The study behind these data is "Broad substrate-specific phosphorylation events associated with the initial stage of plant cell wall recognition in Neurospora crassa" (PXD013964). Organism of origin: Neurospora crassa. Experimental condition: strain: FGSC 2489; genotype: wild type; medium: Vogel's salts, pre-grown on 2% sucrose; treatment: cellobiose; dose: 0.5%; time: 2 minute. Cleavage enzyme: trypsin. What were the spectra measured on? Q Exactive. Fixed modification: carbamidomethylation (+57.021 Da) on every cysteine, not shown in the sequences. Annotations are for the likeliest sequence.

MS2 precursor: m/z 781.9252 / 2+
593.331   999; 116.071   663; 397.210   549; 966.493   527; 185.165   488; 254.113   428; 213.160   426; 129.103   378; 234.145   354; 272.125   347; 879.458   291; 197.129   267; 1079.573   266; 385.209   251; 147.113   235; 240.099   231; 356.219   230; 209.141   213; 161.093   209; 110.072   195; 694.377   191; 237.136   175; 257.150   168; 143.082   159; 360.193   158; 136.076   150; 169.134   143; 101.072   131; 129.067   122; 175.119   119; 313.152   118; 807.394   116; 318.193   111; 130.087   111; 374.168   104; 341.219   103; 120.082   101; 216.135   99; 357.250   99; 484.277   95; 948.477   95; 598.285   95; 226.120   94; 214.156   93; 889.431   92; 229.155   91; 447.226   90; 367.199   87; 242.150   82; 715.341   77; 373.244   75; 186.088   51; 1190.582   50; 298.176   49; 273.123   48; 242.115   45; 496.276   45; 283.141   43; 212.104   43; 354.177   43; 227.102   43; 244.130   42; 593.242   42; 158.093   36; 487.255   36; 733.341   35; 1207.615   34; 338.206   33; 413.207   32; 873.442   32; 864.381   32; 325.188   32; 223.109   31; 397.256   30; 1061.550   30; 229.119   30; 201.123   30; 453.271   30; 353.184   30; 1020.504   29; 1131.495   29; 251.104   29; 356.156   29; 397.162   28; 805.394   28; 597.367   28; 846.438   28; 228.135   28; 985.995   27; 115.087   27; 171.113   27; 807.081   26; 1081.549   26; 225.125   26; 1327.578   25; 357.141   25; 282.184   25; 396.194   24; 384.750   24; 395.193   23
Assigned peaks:
m/z 147.113: y1
m/z 234.145: y2
m/z 397.210: y3
m/z 496.276: y4
m/z 593.331: y5
m/z 694.377: y6
m/z 879.458: y8
m/z 966.493: y9
m/z 1079.573: y10
m/z 213.160: b2
m/z 356.219: b3
m/z 484.277: b4
m/z 597.367: b5
m/z 129.103: y1-H2O
m/z 130.087: y1-NH3
m/z 216.135: y2-H2O
m/z 948.477: y9-H2O
m/z 338.206: b3-H2O
m/z 185.165: a2
m/z 158.093: int. GQ-CO
m/z 169.134: int. PV-CO
m/z 186.088: int. GQ
m/z 197.129: int. PV
m/z 201.123: int. LS
m/z 214.156: int. QL-CO
m/z 223.109: int. YS-CO
m/z 229.155: int. LE(me)-CO
m/z 242.150: int. QL
m/z 244.130: int. E(me)Q-CO
m/z 251.104: int. YS
m/z 254.113: int. E(me)Q-H2O
m/z 257.150: int. LE(me)
m/z 272.125: int. E(me)Q
m/z 298.176: int. TPV
m/z 360.193: int. PVY
m/z 367.199: int. LE(me)Q-H2O
m/z 374.168: int. SGQT
m/z 385.209: int. LE(me)Q
m/z 447.226: int. PVYS
m/z 101.072: Q immonium
m/z 136.076: Y immonium
Top candidate: VLE(me)QLSGQTPVYSK
Assignment confidence: highly likely, 90%
Formula: C70H115N17O23; Matched intensity: 65%; Backbone bonds with an ion: 11 of 13; Neutral mass: 1561.836 Da